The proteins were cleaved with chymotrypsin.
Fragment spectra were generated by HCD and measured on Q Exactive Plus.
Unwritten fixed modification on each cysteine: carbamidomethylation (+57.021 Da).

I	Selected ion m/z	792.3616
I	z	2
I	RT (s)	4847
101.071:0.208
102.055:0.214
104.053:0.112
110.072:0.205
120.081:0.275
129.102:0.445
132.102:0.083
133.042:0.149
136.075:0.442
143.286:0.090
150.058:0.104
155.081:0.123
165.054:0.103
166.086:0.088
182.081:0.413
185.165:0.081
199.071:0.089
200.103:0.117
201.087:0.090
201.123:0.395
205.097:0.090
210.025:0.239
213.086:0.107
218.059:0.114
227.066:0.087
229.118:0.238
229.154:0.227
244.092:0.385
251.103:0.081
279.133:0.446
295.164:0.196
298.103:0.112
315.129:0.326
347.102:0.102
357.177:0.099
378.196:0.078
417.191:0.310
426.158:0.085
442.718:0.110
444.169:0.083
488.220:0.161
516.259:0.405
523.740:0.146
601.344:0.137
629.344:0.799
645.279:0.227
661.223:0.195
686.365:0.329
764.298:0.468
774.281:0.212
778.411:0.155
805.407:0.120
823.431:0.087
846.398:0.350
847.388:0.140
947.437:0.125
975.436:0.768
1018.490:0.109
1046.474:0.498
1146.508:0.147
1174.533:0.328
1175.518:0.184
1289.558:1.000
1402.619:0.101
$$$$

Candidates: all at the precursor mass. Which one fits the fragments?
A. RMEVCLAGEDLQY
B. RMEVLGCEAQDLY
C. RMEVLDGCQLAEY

B

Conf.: 99%
Assignments:
- immonium Q, 101.071
- immonium E, 102.055
- immonium M, 104.053
- immonium C(cam), 133.042
- immonium Y, 136.075
- y1+, 182.081
- int. AQ, 200.103
- int. EA, 201.087
- int. EV-CO, 201.123
- int. GC, 218.059
- int. EV, 229.118
- int. QD, 244.092
- y2+, 295.164
- int. AQD, 315.129
- int. GCE, 347.102
- int. QDL, 357.177
- b3+, 417.191
- int. EAQD, 444.169
- b8++, 488.220
- b4+, 516.259
- b9++, 523.740
- a5+, 601.344
- b5+, 629.344
- b11++, 645.279
- b6+, 686.365
- b7+, 846.398
- a8+, 947.437
- b8+, 975.436
- b9+, 1046.474
- b10+, 1174.533
- b11+, 1289.558